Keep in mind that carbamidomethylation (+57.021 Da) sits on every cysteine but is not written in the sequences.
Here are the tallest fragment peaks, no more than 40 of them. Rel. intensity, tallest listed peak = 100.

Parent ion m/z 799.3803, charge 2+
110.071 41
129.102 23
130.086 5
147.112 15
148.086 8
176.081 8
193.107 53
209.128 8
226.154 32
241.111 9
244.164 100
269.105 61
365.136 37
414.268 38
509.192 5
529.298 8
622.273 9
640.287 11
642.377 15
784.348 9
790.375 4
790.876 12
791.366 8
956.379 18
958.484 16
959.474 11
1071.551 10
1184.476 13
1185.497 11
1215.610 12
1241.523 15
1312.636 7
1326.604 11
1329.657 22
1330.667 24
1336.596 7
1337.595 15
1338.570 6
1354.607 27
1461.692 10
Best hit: HMNGSLGSGDIDGLPK
Probability: 0.99
Other contenders: n/a
Chemical formula: C66H108N20O24S
Precursor mass error: -6.6 ppm
Matched intensity: 84%
Bond coverage: 11 of 15
Precursor neutral mass: 1596.746 Da
Peak labels:
110.071 41 H immonium
129.102 23 y1-H2O+
130.086 5 y1-NH3+
147.112 15 y1+
148.086 8 none
176.081 8 none
193.107 53 none
209.128 8 none
226.154 32 y2-H2O+
241.111 9 a2+
244.164 100 y2+
269.105 61 b2+
365.136 37 b3-H2O+
414.268 38 y4+
509.192 5 b5-H2O+
529.298 8 y5+
622.273 9 b6-H2O+
640.287 11 b6+
642.377 15 y6+
784.348 9 b8+
790.375 4 p-H2O++
790.876 12 p-NH3++
791.366 8 none
956.379 18 b10+
958.484 16 y10+
959.474 11 none
1071.551 10 y11+
1184.476 13 b12+
1185.497 11 none
1215.610 12 y13+
1241.523 15 b13+
1312.636 7 y14-NH3+
1326.604 11 a14+
1329.657 22 y14+
1330.667 24 y14+ iso1
1336.596 7 b14-H2O+
1337.595 15 b14-NH3+
1338.570 6 none
1354.607 27 b14+
1461.692 10 none

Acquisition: Species of origin: Homo sapiens. These are HCD spectra.